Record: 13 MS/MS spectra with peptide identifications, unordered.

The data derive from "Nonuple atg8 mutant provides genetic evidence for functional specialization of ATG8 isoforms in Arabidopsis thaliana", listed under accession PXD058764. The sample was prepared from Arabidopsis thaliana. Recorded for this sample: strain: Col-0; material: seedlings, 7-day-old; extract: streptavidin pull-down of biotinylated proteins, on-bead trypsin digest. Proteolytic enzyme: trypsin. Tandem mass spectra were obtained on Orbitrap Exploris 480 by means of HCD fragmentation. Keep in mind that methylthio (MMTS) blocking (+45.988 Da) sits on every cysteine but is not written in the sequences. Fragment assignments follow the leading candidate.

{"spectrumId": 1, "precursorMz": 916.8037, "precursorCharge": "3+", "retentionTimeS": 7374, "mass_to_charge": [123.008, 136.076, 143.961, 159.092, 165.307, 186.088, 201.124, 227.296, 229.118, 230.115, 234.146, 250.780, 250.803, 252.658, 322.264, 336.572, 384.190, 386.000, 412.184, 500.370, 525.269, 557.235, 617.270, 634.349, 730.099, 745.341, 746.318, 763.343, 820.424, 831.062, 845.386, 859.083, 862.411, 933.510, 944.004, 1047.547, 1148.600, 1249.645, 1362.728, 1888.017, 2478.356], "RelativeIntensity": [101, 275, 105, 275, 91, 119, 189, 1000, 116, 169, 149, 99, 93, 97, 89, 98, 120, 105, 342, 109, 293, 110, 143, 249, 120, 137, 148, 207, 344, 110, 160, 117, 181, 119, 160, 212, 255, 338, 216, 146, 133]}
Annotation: 234.15 -> y2 +SK, 634.35 -> y6, 820.42 -> y7 +W, 933.51 -> y8 +L, 1047.55 -> y9 +N, 1148.60 -> y10 +T, 1249.65 -> y11 +T, 1362.73 -> y12 +I, 944.00 -> y17²⁺, 229.12 -> b2 +EV, 763.34 -> b6, 862.41 -> b7 +V, 745.34 -> b6-H2O, 746.32 -> b6-NH3, 845.39 -> b7-NH3, 201.12 -> a2, 186.09 -> internal AN, 412.18 -> internal PEGQ, 525.27 -> internal PEGQI, 136.08 -> imm. Y, 159.09 -> imm. W
Candidate: EVYANWVPEGQIITTNLWSAELSK (confidence 0.90)
Modifications: none

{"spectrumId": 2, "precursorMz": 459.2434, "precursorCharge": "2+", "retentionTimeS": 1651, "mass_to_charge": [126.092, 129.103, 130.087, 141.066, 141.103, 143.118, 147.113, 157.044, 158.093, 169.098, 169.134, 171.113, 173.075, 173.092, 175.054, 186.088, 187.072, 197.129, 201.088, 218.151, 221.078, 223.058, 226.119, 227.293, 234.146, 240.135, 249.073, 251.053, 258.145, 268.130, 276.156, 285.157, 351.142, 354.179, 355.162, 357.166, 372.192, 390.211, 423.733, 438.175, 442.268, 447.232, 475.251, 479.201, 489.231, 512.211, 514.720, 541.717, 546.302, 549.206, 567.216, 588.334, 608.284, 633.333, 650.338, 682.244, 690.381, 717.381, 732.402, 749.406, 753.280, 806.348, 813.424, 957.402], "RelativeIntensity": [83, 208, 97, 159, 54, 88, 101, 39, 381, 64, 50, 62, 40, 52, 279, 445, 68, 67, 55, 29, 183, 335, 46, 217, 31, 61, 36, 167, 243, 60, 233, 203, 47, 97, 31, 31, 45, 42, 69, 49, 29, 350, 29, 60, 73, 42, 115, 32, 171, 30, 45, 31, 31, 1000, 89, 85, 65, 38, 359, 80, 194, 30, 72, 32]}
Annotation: 390.21 -> y4, 447.23 -> y5 +G, 546.30 -> y6 +V, 633.33 -> y7 +S, 732.40 -> y8 +V, 186.09 -> b2 +NA, 285.16 -> b3 +V, 372.19 -> b4 +S, 268.13 -> b3-NH3, 354.18 -> b4-H2O, 355.16 -> b4-NH3, 158.09 -> a2, 143.12 -> internal AV-CO, 171.11 -> internal AV, 240.14 -> internal AVS-H2O, 258.15 -> internal AVS
Candidate: NAVSVGASGR (confidence 0.99)
Modifications: none

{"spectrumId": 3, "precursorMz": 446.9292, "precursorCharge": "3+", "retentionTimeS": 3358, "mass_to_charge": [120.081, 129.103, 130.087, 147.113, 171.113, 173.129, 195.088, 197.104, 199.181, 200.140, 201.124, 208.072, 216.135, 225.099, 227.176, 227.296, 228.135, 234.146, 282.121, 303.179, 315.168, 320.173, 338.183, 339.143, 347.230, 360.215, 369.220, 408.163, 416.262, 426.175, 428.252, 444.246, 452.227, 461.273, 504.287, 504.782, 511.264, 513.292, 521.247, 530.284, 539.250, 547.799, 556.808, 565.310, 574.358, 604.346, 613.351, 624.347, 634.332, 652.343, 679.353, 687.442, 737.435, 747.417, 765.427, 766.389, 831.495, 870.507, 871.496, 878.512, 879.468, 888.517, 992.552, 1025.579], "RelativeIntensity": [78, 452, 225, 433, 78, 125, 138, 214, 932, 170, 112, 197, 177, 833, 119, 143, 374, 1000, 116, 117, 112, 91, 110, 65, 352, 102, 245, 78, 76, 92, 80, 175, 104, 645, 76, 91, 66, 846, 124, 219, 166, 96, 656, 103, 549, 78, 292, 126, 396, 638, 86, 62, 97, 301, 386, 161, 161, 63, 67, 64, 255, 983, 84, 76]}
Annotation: 147.11 -> y1 +K, 234.15 -> y2 +S, 347.23 -> y3 +L, 461.27 -> y4 +N, 574.36 -> y5 +L, 687.44 -> y6 +L, 831.50 -> y8 +GS, 888.52 -> y9 +G, 1025.58 -> y10 +H, 513.29 -> y10²⁺, 556.81 -> y11²⁺ +S, 613.35 -> y12²⁺ +I, 227.18 -> b2 +LI, 565.31 -> b6, 652.34 -> b7 +S, 765.43 -> b8 +L, 878.51 -> b9 +L, 992.55 -> b10 +N, 129.10 -> y1-H2O, 130.09 -> y1-NH3, 216.14 -> y2-H2O, 444.25 -> y4-NH3, 870.51 -> y9-H2O, 871.50 -> y9-NH3, 504.29 -> y10-H2O²⁺, 504.78 -> y10-NH3²⁺, 547.80 -> y11-H2O²⁺, 604.35 -> y12-H2O²⁺, 634.33 -> b7-H2O, 747.42 -> b8-H2O, 199.18 -> a2, 624.35 -> a7, 737.44 -> a8, 173.13 -> internal IS-CO, 195.09 -> internal HG, 197.10 -> internal SH-CO, 200.14 -> internal LN-CO, 201.12 -> internal IS, 225.10 -> internal SH, 228.14 -> internal LN, 282.12 -> internal SHG, 315.17 -> internal NLS, 320.17 -> internal ISH-H2O, 338.18 -> internal ISH, 339.14 -> internal SHGG, 428.25 -> internal SLLN
Candidate: LISHGGSLLNLSK (confidence 0.99)
Modifications: none

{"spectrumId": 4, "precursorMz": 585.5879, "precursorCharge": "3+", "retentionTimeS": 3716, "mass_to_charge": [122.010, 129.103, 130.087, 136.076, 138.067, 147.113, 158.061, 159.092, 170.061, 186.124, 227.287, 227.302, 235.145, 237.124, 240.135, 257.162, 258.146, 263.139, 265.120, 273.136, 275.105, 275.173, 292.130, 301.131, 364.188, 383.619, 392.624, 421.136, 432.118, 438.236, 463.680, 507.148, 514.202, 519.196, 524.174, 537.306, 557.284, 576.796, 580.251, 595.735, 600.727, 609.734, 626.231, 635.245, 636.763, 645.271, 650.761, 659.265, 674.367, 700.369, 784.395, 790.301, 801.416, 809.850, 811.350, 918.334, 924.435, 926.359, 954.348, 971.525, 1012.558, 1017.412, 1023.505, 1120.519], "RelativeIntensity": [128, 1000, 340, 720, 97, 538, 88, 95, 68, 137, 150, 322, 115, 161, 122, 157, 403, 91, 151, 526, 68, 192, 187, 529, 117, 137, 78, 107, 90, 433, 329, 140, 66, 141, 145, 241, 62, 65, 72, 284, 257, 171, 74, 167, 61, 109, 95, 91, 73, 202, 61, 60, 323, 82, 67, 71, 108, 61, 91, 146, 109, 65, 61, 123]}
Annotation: 147.11 -> y1 +K, 275.17 -> y2 +Q, 438.24 -> y3 +Y, 537.31 -> y4 +V, 700.37 -> y5 +Y, 801.42 -> y6 +T, 971.53 -> y8 +GL, 1120.52 -> y9 +C, 301.13 -> b2 +HY, 507.15 -> b4 +CG, 635.25 -> b5 +K, 392.62 -> b6²⁺ +C, 421.14 -> b7²⁺ +G, 954.35 -> b8 +L, 609.73 -> b10²⁺ +TY, 659.27 -> b11²⁺ +V, 129.10 -> y1-H2O, 130.09 -> y1-NH3, 257.16 -> y2-H2O, 258.15 -> y2-NH3, 784.40 -> y6-NH3, 432.12 -> b3-H2O, 383.62 -> b6-H2O²⁺, 519.20 -> b9-H2O²⁺, 600.73 -> b10-H2O²⁺, 650.76 -> b11-NH3²⁺, 273.14 -> a2, 926.36 -> a8, 186.12 -> internal GK, 235.15 -> internal YV-CO, 237.12 -> internal TY-CO, 263.14 -> internal YV, 265.12 -> internal TY, 292.13 -> internal YQ, 364.19 -> internal TYV, 136.08 -> imm. Y
Candidate: HYCGKCGLTYVYQK (confidence 0.99)
Modifications: only the fixed ones

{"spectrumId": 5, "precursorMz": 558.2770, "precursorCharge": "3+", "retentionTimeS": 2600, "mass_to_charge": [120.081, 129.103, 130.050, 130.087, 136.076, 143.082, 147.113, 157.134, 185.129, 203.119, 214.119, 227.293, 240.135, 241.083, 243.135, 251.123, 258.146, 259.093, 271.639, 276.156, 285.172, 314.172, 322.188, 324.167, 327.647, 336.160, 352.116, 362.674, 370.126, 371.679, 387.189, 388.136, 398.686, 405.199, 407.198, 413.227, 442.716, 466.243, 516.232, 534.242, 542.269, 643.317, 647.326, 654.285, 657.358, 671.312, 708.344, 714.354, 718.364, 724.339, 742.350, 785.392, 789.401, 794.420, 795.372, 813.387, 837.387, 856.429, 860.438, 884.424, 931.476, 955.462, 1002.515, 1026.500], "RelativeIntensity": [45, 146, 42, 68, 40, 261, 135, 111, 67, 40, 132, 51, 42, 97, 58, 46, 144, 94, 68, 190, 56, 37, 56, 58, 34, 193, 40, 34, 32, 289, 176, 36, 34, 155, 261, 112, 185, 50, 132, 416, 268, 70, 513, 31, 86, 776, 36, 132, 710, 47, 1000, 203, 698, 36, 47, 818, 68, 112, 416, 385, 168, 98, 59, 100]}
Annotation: 147.11 -> y1 +K, 276.16 -> y2 +E, 405.20 -> y3 +E, 534.24 -> y4 +E, 647.33 -> y5 +I, 324.17 -> y5²⁺, 718.36 -> y6 +A, 789.40 -> y7 +A, 860.44 -> y8 +A, 931.48 -> y9 +A, 466.24 -> y9²⁺, 1002.52 -> y10 +A, 413.23 -> b3 +RQQ, 542.27 -> b4 +E, 271.64 -> b4²⁺, 671.31 -> b5 +E, 336.16 -> b5²⁺, 742.35 -> b6 +A, 371.68 -> b6²⁺, 813.39 -> b7 +A, 407.20 -> b7²⁺, 884.42 -> b8 +A, 442.72 -> b8²⁺, 955.46 -> b9 +A, 1026.50 -> b10 +A, 129.10 -> y1-H2O, 130.09 -> y1-NH3, 258.15 -> y2-H2O, 387.19 -> y3-H2O, 516.23 -> y4-H2O, 654.29 -> b5-NH3, 327.65 -> b5-NH3²⁺, 724.34 -> b6-H2O, 362.67 -> b6-H2O²⁺, 795.37 -> b7-H2O, 398.69 -> b7-NH3²⁺, 643.32 -> a5, 714.35 -> a6, 785.39 -> a7, 856.43 -> a8, 143.08 -> internal AA, 157.13 -> internal AI-CO, 185.13 -> internal AI, 214.12 -> internal AAA, 241.08 -> internal EE-H2O, 243.14 -> internal IE, 259.09 -> internal EE, 314.17 -> internal AIE, 370.13 -> internal EEE-H2O, 388.14 -> internal EEE
Candidate: RQQEEAAAAAIEEEK (confidence 0.99)
Modifications: none

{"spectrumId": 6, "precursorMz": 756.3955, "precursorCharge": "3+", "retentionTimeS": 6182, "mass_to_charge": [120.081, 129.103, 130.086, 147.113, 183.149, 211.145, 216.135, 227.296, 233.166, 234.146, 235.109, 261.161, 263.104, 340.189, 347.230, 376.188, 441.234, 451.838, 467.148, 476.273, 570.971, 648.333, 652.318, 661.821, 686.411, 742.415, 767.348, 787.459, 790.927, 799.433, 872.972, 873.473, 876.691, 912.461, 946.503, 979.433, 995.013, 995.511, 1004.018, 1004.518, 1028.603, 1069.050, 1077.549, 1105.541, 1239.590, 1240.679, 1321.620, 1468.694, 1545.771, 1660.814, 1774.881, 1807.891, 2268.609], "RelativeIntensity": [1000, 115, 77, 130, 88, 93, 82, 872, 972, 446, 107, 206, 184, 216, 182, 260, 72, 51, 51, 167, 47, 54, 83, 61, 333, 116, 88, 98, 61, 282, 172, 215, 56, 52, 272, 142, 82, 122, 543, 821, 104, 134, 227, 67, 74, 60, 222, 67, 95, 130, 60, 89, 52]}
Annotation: 147.11 -> y1 +K, 234.15 -> y2 +S, 347.23 -> y3 +I, 476.27 -> y4 +E, 686.41 -> y6 +PI, 787.46 -> y7 +T, 1028.60 -> y9 +LQ, 1240.68 -> y11 +PD, 742.42 -> y13²⁺ +SR, 799.43 -> y14²⁺ +N, 872.97 -> y15²⁺ +F, 946.50 -> y16²⁺ +F, 1004.02 -> y17²⁺ +D, 1077.55 -> y18²⁺ +F, 261.16 -> b2 +IF, 376.19 -> b3 +D, 1239.59 -> b10, 129.10 -> y1-H2O, 130.09 -> y1-NH3, 216.14 -> y2-H2O, 790.93 -> y14-NH3²⁺, 995.01 -> y17-H2O²⁺, 995.51 -> y17-NH3²⁺, 652.32 -> b5-H2O, 767.35 -> b6-NH3, 1660.81 -> b14-H2O, 1774.88 -> b15-NH3, 233.17 -> a2, 183.15 -> internal PI-CO, 211.15 -> internal PI, 235.11 -> internal FD-CO, 263.10 -> internal FD, 340.19 -> internal PIE, 441.23 -> internal TPIE, 120.08 -> imm. F, 873.47 -> y15²⁺ M+1, 1004.52 -> y17²⁺ M+1
Candidate: IFDFFNSRPDLQTPIEISK (confidence 0.99)
Modifications: none

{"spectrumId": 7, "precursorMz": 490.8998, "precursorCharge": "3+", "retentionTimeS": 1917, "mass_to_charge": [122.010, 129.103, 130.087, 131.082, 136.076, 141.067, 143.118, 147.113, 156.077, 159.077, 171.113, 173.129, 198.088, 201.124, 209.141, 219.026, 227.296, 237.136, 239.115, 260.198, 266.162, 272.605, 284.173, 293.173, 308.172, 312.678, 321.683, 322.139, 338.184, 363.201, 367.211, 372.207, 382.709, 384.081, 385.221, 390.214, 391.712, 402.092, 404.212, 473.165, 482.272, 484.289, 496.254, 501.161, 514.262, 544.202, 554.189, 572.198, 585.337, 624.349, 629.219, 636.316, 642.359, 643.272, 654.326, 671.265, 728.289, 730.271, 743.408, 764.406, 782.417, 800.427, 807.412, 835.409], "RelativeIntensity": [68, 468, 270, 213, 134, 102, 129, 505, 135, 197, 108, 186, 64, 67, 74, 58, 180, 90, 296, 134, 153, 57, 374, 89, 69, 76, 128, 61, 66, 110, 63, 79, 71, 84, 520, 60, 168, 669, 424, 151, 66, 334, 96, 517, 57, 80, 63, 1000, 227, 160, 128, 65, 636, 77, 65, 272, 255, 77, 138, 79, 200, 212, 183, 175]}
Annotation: 147.11 -> y1 +K, 284.17 -> y2 +H, 385.22 -> y3 +T, 484.29 -> y4 +V, 585.34 -> y5 +T, 293.17 -> y5²⁺, 642.36 -> y6 +G, 321.68 -> y6²⁺, 743.41 -> y7 +T, 372.21 -> y7²⁺, 800.43 -> y8 +G, 402.09 -> b3 +CDH, 501.16 -> b4 +V, 572.20 -> b5 +A, 671.27 -> b6 +V, 728.29 -> b7 +G, 129.10 -> y1-H2O, 130.09 -> y1-NH3, 266.16 -> y2-H2O, 367.21 -> y3-H2O, 624.35 -> y6-H2O, 312.68 -> y6-H2O²⁺, 363.20 -> y7-H2O²⁺, 782.42 -> y8-H2O, 391.71 -> y8-H2O²⁺, 384.08 -> b3-H2O, 554.19 -> b5-H2O, 122.01 -> a1, 473.17 -> a4, 544.20 -> a5, 643.27 -> a6, 131.08 -> internal GT-CO, 141.07 -> internal GT-H2O, 143.12 -> internal VA-CO, 159.08 -> internal GT, 171.11 -> internal VA, 173.13 -> internal TV-CO, 201.12 -> internal TV, 209.14 -> internal HV-CO, 237.14 -> internal HV, 239.12 -> internal TH, 308.17 -> internal HVA, 338.18 -> internal VTH
Candidate: CDHVAVGTGTVTHK (confidence 0.99)
Modifications: only the fixed ones

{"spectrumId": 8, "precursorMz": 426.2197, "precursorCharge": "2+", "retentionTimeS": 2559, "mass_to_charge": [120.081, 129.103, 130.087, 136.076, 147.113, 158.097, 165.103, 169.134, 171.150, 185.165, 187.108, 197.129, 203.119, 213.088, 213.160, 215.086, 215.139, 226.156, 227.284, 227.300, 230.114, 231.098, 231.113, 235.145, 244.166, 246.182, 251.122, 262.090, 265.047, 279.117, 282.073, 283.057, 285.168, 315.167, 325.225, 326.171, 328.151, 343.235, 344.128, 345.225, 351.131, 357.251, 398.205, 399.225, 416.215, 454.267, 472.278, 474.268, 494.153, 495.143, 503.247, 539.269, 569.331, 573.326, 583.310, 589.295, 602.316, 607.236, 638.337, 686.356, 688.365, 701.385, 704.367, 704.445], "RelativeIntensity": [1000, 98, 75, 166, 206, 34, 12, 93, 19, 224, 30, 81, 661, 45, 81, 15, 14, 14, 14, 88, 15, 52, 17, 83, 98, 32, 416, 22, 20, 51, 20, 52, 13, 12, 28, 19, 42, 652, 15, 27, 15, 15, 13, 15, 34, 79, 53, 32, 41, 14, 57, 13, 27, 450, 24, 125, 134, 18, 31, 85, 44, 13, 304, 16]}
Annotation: 147.11 -> y1 +K, 246.18 -> y2 +V, 343.24 -> y3 +P, 472.28 -> y4 +E, 573.33 -> y5 +T, 704.37 -> y6 +M, 279.12 -> b2 +FM, 129.10 -> y1-H2O, 130.09 -> y1-NH3, 325.23 -> y3-H2O, 454.27 -> y4-H2O, 686.36 -> y6-H2O, 251.12 -> a2, 169.13 -> internal PV-CO, 197.13 -> internal PV, 213.09 -> internal TE-H2O, 231.10 -> internal TE, 326.17 -> internal EPV, 328.15 -> internal TEP, 120.08 -> imm. F
Candidate: FMTEPVK (confidence 0.99)
Modifications: none

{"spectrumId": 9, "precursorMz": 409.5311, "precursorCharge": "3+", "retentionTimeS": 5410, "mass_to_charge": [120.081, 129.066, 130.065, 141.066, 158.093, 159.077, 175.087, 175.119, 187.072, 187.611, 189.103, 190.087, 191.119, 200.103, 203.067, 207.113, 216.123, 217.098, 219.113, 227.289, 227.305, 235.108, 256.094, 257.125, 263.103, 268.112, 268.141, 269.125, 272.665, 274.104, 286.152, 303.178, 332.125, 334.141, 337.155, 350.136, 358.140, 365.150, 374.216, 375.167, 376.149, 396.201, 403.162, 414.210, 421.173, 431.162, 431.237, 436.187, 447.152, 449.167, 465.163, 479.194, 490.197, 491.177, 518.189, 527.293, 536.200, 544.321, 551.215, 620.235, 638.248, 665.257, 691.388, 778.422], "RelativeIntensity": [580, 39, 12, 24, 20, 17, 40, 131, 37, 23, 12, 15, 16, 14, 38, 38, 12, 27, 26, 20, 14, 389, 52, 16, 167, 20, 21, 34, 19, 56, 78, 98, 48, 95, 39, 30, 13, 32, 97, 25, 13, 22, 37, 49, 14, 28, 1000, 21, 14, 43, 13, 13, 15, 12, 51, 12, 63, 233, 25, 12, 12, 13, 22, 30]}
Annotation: 175.12 -> y1 +R, 303.18 -> y2 +Q, 374.22 -> y3 +A, 187.61 -> y3²⁺, 431.24 -> y4 +G, 216.12 -> y4²⁺, 544.32 -> y5 +L, 272.67 -> y5²⁺, 691.39 -> y6 +F, 778.42 -> y7 +S, 263.10 -> b2 +DF, 334.14 -> b3 +A, 449.17 -> b4 +D, 536.20 -> b5 +S, 158.09 -> y1-NH3, 286.15 -> y2-NH3, 414.21 -> y4-NH3, 527.29 -> y5-NH3, 431.16 -> b4-H2O, 518.19 -> b5-H2O, 665.26 -> b6-H2O, 235.11 -> a2, 421.17 -> a4, 129.07 -> internal GA, 159.08 -> internal AD-CO, 187.07 -> internal AD, 191.12 -> internal FA-CO, 200.10 -> internal AQ, 203.07 -> internal DS, 219.11 -> internal FA, 256.09 -> internal ADS-H2O, 257.13 -> internal GAQ, 274.10 -> internal ADS, 332.13 -> internal DSF-H2O, 350.14 -> internal DSF, 120.08 -> imm. F
Candidate: DFADSFLGAQR (confidence 0.99)
Modifications: none

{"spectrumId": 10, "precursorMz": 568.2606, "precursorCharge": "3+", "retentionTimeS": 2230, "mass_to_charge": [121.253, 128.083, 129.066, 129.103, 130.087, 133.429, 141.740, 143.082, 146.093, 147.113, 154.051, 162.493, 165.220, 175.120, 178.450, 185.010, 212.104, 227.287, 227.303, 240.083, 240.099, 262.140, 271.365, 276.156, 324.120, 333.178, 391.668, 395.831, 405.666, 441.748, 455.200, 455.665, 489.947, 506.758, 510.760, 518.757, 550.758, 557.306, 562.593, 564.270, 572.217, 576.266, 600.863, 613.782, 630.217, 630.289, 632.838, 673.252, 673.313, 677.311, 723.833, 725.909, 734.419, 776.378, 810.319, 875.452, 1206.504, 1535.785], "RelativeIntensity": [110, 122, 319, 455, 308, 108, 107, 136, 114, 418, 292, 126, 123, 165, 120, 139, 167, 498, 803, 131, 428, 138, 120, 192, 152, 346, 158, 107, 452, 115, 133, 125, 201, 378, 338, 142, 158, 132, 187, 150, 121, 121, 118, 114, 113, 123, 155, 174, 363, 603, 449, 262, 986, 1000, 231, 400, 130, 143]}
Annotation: 147.11 -> y1 +K, 262.14 -> y2 +D, 333.18 -> y3 +A, 576.27 -> y5 +NE, 677.31 -> y6 +T, 776.38 -> y7 +V, 875.45 -> y8 +V, 506.76 -> y9²⁺ +H, 673.31 -> y12²⁺ +SMD, 723.83 -> y13²⁺ +T, 564.27 -> b10²⁺, 129.10 -> y1-H2O, 130.09 -> y1-NH3, 240.10 -> b2-NH3, 810.32 -> b7-H2O, 405.67 -> b7-H2O²⁺, 455.20 -> b8-H2O²⁺, 562.59 -> p-NH3³⁺
Candidate: QQTSMDHVVTNEADK (confidence 0.99)
Modifications: none

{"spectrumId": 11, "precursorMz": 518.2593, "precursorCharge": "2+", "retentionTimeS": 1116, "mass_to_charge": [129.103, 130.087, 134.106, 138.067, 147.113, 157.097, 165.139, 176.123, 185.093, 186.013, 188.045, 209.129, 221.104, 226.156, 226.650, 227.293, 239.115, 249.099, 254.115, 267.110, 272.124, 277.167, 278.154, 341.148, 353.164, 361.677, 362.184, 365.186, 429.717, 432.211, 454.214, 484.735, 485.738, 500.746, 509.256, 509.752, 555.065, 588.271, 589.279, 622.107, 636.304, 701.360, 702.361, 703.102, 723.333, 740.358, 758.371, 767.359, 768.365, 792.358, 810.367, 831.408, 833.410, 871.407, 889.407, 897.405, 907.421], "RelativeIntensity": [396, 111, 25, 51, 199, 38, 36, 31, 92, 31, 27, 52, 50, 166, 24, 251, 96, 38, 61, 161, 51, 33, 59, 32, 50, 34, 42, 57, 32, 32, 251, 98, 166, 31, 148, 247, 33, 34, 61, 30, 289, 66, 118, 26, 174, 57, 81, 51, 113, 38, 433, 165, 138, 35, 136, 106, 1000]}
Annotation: 147.11 -> y1 +K, 278.15 -> y2 +M, 365.19 -> y3 +S, 636.30 -> y6 +PSS, 723.33 -> y7 +S, 810.37 -> y8 +S, 907.42 -> y9 +P, 454.21 -> y9²⁺, 226.16 -> b2 +KP, 758.37 -> b8, 889.41 -> b9 +M, 129.10 -> y1-H2O, 130.09 -> y1-NH3, 353.16 -> y7-H2O²⁺, 792.36 -> y8-H2O, 209.13 -> b2-NH3, 740.36 -> b8-H2O, 871.41 -> b9-H2O, 509.26 -> p-H2O²⁺, 509.75 -> p-NH3²⁺, 157.10 -> internal PS-CO, 185.09 -> internal PS, 254.12 -> internal PSS-H2O, 272.12 -> internal PSS
Candidate: KPSSPSSSMK (confidence 0.99)
Modifications: none

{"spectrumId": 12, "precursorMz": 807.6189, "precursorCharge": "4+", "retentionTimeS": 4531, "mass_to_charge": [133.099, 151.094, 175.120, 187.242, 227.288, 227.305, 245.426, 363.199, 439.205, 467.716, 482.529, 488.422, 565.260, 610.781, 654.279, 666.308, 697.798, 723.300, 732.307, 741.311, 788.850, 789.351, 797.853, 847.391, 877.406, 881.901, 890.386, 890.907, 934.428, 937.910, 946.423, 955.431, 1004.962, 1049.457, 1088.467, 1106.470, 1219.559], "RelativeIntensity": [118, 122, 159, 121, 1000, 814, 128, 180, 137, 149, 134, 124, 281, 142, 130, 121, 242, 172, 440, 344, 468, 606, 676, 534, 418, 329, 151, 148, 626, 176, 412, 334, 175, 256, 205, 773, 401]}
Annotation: 175.12 -> y1 +R, 363.20 -> y3 +ST, 565.26 -> y5 +SD, 666.31 -> y6 +T, 877.41 -> y8 +PN, 439.21 -> y8²⁺, 934.43 -> y9 +G, 467.72 -> y9²⁺, 1106.47 -> y11 +GD, 1219.56 -> y12 +L, 1049.46 -> b10, 654.28 -> b12²⁺ +EE, 697.80 -> b13²⁺ +S, 741.31 -> b14²⁺ +S, 797.85 -> b15²⁺ +L, 847.39 -> b16²⁺ +V, 890.91 -> b17²⁺ +S, 955.43 -> b18²⁺ +E, 1004.96 -> b19²⁺ +V, 1088.47 -> y11-H2O, 732.31 -> b14-H2O²⁺, 788.85 -> b15-H2O²⁺, 789.35 -> b15-NH3²⁺, 881.90 -> b17-H2O²⁺, 946.42 -> b18-H2O²⁺
Candidate: KGNPDSHSPEEESSLVSEVLGDGPNTSDSTR (confidence 0.99)
Modifications: none

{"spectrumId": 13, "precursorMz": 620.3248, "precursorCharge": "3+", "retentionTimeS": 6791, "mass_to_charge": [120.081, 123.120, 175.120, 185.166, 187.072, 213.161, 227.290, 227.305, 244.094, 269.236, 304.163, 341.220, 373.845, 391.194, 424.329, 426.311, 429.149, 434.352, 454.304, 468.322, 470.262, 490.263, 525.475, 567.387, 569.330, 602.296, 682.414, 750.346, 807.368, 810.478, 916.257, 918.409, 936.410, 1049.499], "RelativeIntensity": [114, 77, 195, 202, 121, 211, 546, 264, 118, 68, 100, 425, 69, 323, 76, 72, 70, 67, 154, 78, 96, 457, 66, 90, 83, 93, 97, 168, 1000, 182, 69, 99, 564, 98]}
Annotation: 175.12 -> y1 +R, 304.16 -> y2 +E, 391.19 -> y3 +S, 490.26 -> y4 +V, 750.35 -> y6 +EM, 807.37 -> y7 +G, 936.41 -> y8 +E, 1049.50 -> y9 +L, 213.16 -> b2 +VL, 341.22 -> b3 +Q, 454.30 -> b4 +I, 567.39 -> b5 +L, 682.41 -> b6 +D, 810.48 -> b7 +Q, 918.41 -> y8-H2O, 185.17 -> a2, 426.31 -> a4, 187.07 -> internal EG, 244.09 -> internal DQ, 468.32 -> internal LQIL, 470.26 -> internal QILD
Candidate: VLQILDQLEGEMVSER (confidence 0.99)
Modifications: none